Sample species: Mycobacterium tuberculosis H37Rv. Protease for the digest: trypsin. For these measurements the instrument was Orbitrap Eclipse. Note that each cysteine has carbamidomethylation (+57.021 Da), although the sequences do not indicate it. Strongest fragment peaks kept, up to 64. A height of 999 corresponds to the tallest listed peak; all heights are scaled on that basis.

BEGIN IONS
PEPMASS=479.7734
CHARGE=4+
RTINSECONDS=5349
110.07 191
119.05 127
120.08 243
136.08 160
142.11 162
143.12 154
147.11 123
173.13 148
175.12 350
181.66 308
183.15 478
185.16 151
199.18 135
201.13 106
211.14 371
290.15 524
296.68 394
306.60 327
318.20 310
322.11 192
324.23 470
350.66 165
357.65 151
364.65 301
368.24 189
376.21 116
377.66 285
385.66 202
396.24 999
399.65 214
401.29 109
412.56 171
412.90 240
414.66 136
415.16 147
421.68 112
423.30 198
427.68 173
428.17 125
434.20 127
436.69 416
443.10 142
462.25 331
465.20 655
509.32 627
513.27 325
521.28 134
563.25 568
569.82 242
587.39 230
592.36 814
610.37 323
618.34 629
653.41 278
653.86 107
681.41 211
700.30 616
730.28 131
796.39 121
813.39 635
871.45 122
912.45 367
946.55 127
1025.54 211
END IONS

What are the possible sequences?
1) RAPALTAPLLVLHGTDDR (0.99)

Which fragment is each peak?
175.12 (y1); 290.15 (y2); 563.25 (y5); 700.30 (y6); 350.66 (y6++); 813.39 (y7); 912.45 (y8); 1025.54 (y9); 513.27 (y9++); 569.82 (y10++); 618.34 (y11++); 412.56 (y11+++); 653.86 (y12++); 396.24 (b4); 509.32 (b5); 610.37 (b6); 681.41 (b7); 592.36 (b6-H2O); 296.68 (b6-H2O++); 368.24 (a4); 653.41 (a7); 183.15 (int PL-CO); 211.14 (int PL); 324.23 (int PLL); 423.30 (int PLLV); 110.07 (immonium H); 412.90 (y11+++ 13C)

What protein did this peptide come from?
Monoacylglycerol lipase (Rv0183, O07427), residues 210 to 227.

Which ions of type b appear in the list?
b4, b5, b6 and b7.